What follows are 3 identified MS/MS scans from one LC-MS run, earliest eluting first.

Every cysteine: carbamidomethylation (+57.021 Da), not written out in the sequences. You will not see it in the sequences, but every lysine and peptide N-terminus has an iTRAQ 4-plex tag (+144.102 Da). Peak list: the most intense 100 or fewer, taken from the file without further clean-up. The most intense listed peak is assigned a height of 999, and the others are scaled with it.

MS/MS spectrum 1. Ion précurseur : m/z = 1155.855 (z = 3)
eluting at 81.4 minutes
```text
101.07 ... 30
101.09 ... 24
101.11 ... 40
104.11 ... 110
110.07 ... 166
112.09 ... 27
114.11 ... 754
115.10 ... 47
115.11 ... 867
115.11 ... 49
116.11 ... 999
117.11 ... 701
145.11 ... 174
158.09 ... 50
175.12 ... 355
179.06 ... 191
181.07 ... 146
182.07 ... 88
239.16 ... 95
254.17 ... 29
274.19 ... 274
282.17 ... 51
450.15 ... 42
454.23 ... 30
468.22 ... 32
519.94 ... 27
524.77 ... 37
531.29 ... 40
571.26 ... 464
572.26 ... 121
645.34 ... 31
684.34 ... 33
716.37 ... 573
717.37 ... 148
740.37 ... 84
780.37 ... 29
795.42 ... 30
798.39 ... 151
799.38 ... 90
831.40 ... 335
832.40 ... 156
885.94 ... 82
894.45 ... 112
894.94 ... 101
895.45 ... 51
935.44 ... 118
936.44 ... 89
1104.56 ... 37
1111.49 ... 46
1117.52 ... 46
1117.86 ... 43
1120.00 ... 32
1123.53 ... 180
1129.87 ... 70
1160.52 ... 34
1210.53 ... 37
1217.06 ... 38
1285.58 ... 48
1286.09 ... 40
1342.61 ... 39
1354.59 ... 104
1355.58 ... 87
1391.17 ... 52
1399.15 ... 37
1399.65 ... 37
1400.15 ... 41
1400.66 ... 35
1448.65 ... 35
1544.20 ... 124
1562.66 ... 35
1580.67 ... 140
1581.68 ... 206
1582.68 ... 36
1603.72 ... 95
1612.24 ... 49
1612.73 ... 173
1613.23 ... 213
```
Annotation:
- tag reporter, 116.11
- tag reporter, 115.11
- tag reporter, 114.11
- tag reporter, 117.11
- y6, 716.37
- b4, 571.26
- y1, 175.12
- y7, 831.40
- y2, 274.19
- cleaved tag, 145.11
- immonium H, 110.07
- y7 M+1, 832.40
- b6, 798.39
- y6 M+1, 717.37
- b4 M+1, 572.26
- b7, 935.44
- b15-H3PO4(2+), 894.45
- y12, 1354.59
- b15-H3PO4(2+) M+1, 894.94
- b7 M+1, 936.44
- y12 M+1, 1355.58
- b15-H3PO4(2+) M+2, 895.45
- b1, 282.17
- y1-NH3, 158.09
- tag reporter, 115.11
- tag reporter, 115.10
- y25-H3PO4(2+) M+2, 1400.15
- y4, 531.29
- y24-H3PO4(2+), 1342.61
- y22-H3PO4(2+), 1217.06
- y10, 1210.53
- b8(2+), 524.77
- y25-H3PO4(2+), 1399.15
- y25-H3PO4(2+) M+1, 1399.65
- y14-H2O, 1562.66
- y25-H3PO4(2+) M+3, 1400.66
- y21-H3PO4(2+), 1160.52
- b5, 684.34
- b19-NH3(2+), 1120.00
- b7(2+), 468.22
- y5, 645.34
- immonium Q, 101.07
- b13(2+), 795.42
- a1, 254.17
- b6-H2O, 780.37
- immonium R-NH3, 112.09
Rank 1: HSSDINHLVTQGRES[Phospho]PEGSYTDDANQEVR
Probability: 0.98
Chemical formula: C136[13C]3H218N44[15N]O57P | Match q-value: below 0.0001

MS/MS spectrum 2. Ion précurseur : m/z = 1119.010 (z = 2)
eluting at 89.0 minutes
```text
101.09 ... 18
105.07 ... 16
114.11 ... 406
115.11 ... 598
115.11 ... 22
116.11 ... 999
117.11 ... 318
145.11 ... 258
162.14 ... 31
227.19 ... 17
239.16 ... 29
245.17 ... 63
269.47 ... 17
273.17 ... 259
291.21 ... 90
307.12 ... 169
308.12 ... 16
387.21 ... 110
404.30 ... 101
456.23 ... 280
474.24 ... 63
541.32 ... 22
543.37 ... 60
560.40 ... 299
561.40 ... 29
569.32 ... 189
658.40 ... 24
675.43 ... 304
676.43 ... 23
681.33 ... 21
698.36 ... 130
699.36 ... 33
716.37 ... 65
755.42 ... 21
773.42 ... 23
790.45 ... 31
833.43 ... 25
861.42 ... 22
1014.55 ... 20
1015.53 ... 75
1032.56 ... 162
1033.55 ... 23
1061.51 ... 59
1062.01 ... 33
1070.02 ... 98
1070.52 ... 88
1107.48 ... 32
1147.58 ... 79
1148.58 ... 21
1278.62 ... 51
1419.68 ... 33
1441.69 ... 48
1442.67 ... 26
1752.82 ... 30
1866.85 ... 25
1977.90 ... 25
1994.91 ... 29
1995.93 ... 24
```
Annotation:
- tag reporter, 116.11
- tag reporter, 115.11
- tag reporter, 114.11
- tag reporter, 117.11
- y4, 675.43
- y3, 560.40
- b3-H3PO4, 456.23
- b1, 273.17
- cleaved tag, 145.11
- b4-H3PO4, 569.32
- y7, 1032.56
- b5-H3PO4, 698.36
- b2, 387.21
- y2, 404.30
- p-H3PO4(2+), 1070.02
- y1, 291.21
- p-H3PO4(2+) M+1, 1070.52
- y8, 1147.58
- y7-NH3, 1015.53
- a1, 245.17
- y3-NH3, 543.37
- y9, 1278.62
- y10, 1441.69
- b5-H3PO4 M+1, 699.36
- b8-H3PO4, 1107.48
- y5, 790.45
- y13-H3PO4, 1752.82
- y3 M+1, 561.40
- y4-NH3, 658.40
- y7 M+1, 1033.55
- y4 M+1, 676.43
- y5-NH3, 773.42
- tag reporter, 115.11
- b6-H3PO4, 861.42
- y8 M+1, 1148.58
- y7-H2O, 1014.55
Rank 1: QNS[Phospho]LEYMDQNDDRLK
Probability: 0.99
Chemical formula: C84[13C]6H146N25[15N]2O35PS

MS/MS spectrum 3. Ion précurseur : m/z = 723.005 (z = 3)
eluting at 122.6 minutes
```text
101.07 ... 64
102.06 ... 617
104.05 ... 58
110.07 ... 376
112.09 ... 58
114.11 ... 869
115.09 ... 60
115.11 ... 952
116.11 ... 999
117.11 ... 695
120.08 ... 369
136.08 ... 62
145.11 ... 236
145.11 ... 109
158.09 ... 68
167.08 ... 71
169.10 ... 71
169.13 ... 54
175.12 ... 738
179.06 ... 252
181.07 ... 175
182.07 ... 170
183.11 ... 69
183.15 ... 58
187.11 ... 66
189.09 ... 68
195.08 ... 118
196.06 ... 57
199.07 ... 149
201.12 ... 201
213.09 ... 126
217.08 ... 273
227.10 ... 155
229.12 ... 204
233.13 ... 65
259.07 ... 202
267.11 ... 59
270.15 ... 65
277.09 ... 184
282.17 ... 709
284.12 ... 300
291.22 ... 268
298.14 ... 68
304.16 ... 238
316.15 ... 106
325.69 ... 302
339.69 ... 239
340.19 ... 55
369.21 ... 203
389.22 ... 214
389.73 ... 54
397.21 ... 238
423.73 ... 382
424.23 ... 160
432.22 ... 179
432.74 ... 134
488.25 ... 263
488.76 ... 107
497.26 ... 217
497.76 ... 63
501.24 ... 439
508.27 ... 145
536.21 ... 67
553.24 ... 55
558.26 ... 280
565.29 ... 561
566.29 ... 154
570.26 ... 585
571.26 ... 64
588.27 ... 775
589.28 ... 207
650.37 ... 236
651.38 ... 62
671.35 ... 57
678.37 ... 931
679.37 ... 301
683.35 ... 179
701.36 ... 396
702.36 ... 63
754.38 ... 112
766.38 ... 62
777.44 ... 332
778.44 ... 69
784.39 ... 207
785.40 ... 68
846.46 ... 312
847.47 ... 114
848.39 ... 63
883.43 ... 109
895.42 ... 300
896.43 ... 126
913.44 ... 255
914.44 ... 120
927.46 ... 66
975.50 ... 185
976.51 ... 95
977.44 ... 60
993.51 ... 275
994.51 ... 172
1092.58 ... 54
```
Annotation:
- tag reporter, 116.11
- tag reporter, 115.11
- b5, 678.37
- tag reporter, 114.11
- y5-H3PO4, 588.27
- y1, 175.12
- b1, 282.17
- tag reporter, 117.11
- immonium E, 102.06
- b4, 565.29
- y4-H3PO4, 501.24
- y6-H3PO4, 701.36
- b7-H2O(2+), 423.73
- immonium H, 110.07
- b6, 777.44
- b7-H2O, 846.46
- b5 M+1, 679.37
- internal-PEG, 284.12
- b8, 993.51
- internal-SE, 217.08
- b8-H2O(2+), 488.25
- b5(2+), 339.69
- y2, 304.16
- internal-PEGI, 397.21
- cleaved tag, 145.11
- a5, 650.37
- b8(2+), 497.26
- b6(2+), 389.22
- y5-H3PO4 M+1, 589.28
- internal-EV, 229.12
- internal-EM[Oxidation]-H2O, 259.07
- internal-LS, 201.12
- b8-H2O, 975.50
- internal-EM[Oxidation], 277.09
- y3, 432.22
- b8 M+1, 994.51
- b7-H2O(2+) M+1, 424.23
- internal-PE, 227.10
- b4 M+1, 566.29
- internal-SE-H2O, 199.07
- b3, 508.27
- b7(2+), 432.74
- b7-H2O M+1, 847.47
- b15-H3PO4(2+), 883.43
- b8-H2O(2+) M+1, 488.76
- internal-VSE, 316.15
- internal-VS-H2O, 169.10
- internal-LS-H2O, 183.11
- b6 M+1, 778.44
- y1-NH3, 158.09
- internal-VSE-H2O, 298.14
- internal-SE-CO, 189.09
- internal-VS, 187.11
- immonium Q, 101.07
- y6-H3PO4 M+1, 702.36
- b8(2+) M+1, 497.76
- y7-H3PO4, 848.39
- a5 M+1, 651.38
- y8-H3PO4, 977.44
- immonium R-NH3, 112.09
- immonium M, 104.05
- b5(2+) M+1, 340.19
- b9, 1092.58
- b6(2+) M+1, 389.73
Rank 1: HPEGIVSEVEM[Oxidation]LSS[Phospho]QER
Probability: 0.85
Chemical formula: C84[13C]3H144N24[15N]O35PS

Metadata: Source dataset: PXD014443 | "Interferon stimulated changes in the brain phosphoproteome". Taxon: Mus musculus. Sample details: material: primary astrocytes; extract: singly phosphorylated peptides; fraction: 2. Peptides were generated by digestion with trypsin. Acquisition was done on Q Exactive.